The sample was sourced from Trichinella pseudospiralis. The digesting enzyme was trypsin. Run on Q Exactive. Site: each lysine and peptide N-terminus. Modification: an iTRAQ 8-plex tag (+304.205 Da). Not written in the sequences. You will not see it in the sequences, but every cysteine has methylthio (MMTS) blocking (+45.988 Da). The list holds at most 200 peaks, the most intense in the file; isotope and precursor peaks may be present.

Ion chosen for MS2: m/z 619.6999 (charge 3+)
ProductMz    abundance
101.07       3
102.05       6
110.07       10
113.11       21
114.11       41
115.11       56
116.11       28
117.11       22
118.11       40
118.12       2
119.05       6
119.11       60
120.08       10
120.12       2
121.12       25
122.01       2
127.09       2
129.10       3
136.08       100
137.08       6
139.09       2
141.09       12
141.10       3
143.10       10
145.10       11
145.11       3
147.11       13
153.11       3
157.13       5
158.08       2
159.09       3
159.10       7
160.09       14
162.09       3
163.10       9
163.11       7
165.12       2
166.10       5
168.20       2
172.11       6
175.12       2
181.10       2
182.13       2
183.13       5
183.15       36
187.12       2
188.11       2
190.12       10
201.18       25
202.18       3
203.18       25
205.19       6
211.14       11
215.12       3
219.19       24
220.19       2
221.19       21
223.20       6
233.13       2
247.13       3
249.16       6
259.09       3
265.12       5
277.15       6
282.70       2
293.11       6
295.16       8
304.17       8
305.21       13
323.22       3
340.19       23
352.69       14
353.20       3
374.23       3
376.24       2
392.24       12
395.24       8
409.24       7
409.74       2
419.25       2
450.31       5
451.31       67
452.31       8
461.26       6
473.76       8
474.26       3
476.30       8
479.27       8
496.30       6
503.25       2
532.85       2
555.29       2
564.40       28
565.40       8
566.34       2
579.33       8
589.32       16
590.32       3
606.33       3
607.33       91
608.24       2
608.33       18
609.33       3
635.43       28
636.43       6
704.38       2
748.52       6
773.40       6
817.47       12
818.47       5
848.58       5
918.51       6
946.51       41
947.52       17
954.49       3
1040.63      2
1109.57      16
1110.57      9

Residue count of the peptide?
It has 11 residues.

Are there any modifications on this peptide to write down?
No, nothing to report.

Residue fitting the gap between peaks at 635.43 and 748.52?
Delta = 113.09; match: leucine or isoleucine (L/I) (residue mass 113.08).

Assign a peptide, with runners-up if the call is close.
{"SSQPIEYLAIK": 0.99}

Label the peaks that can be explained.
101.07: immonium Q
102.05: immonium E
113.11: reporter
114.11: reporter
115.11: reporter
116.11: reporter
117.11: reporter
118.11: reporter
118.12: reporter
119.11: reporter
120.12: reporter
121.12: reporter
136.08: immonium Y
137.08: immonium Y M+1
183.15: internal PI-CO
211.14: internal PI
249.16: internal YL-CO
265.12: internal EY-CO
277.15: internal YL
282.70: y2^2+
293.11: internal EY
340.19: internal PIE
392.24: b1
451.31: y1
452.31: y1 M+1
461.26: b2-H2O
479.27: b2
503.25: internal PIEY
564.40: y2
565.40: y2 M+1
579.33: a3
589.32: b3-H2O
607.33: b3
608.33: b3 M+1
609.33: b3 M+2
635.43: y3
636.43: y3 M+1
704.38: b4
748.52: y4
817.47: b5
818.47: b5 M+1
918.51: a6
946.51: b6
947.52: b6 M+1
1040.63: y6
1109.57: b7
1110.57: b7 M+1

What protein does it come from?
ADP-ribose pyrophosphatase, mitochondrial (ZC168.2, A0A0V1IZA0), residues 327 to 337; number of other genes with the same peptide: 1.

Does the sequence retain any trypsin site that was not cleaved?
Zero missed sites.